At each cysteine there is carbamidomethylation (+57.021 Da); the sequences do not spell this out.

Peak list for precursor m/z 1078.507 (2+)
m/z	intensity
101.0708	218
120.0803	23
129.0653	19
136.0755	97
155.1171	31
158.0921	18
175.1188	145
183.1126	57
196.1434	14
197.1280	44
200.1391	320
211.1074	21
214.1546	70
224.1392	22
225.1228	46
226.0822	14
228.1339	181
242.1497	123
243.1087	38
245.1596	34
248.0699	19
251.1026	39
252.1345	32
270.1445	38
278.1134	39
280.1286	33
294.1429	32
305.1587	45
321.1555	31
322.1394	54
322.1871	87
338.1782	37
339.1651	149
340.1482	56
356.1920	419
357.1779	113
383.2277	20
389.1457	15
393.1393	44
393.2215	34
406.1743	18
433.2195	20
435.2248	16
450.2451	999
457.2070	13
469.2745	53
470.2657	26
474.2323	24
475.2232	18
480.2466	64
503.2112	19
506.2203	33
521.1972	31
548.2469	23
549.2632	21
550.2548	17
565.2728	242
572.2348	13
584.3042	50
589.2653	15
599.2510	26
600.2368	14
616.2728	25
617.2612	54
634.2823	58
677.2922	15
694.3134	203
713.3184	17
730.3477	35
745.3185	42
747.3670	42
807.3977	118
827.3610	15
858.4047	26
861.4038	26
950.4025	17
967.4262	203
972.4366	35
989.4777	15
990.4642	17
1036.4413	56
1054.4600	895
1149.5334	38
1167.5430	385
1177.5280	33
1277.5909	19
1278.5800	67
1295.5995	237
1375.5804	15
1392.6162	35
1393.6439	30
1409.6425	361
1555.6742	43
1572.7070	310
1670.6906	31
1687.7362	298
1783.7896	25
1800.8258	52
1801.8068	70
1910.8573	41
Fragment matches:
y(1) +R	175.1188
y(2) +F	322.1871
y(3) +A	393.2215
y(4) +G	450.2451
y(5) +D	565.2728
y(6) +E	694.3134
y(7) +I	807.3977
y(8) +C	967.4262
y(9) +S	1054.4600
y(10) +I	1167.5430
y(11) +Q	1295.5995
y(12) +N	1409.6425
y(13) +Y	1572.7070
y(14) +D	1687.7362
y(15) +L	1800.8258
b(2) +NL	228.1339
b(3) +Q	356.1920
b(4) +L	469.2745
b(5) +D	584.3042
b(6) +Y	747.3670
b(7) +N	861.4038
y(1)-NH3	158.0921
y(2)-NH3	305.1587
y(4)-NH3	433.2195
y(5)-NH3	548.2469
y(6)-NH3	677.2922
y(8)-NH3	950.4025
y(9)-H2O	1036.4413
y(10)-H2O	1149.5334
y(11)-H2O	1277.5909
y(11)-NH3	1278.5800
y(12)-NH3	1392.6162
y(13)-NH3	1555.6742
y(15)-NH3	1783.7896
y(16)-H2O	1910.8573
b(2)-NH3	211.1074
b(3)-H2O	338.1782
b(3)-NH3	339.1651
b(8)-NH3	972.4366
a(2)	200.1391
int. GA	129.0653
int. LQ-CO	214.1546
int. LQ	242.1497
int. NQ	243.1087
int. SC	248.0699
int. YN	278.1134
int. QLD	357.1779
int. DYN	393.1393
int. YNQ	406.1743
int. LDYN	506.2203
int. DYNQ	521.1972
Q immonium	101.0708
F immonium	120.0803
Y immonium	136.0755
Proposed peptide: NLQLDYNQISCIEDGAFR [confident]
PTMs: only the fixed ones
Chemical formula: C92H142N26O32S
Calculated monoisotopic mass: 2155.0004 Da
Intensity explained: 84%
Backbone bonds with an ion: 16 of 17

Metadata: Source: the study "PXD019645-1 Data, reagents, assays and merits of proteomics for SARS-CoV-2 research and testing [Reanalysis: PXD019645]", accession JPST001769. Proteolysis: trypsin. Instrument for these spectra: Orbitrap Fusion Lumos.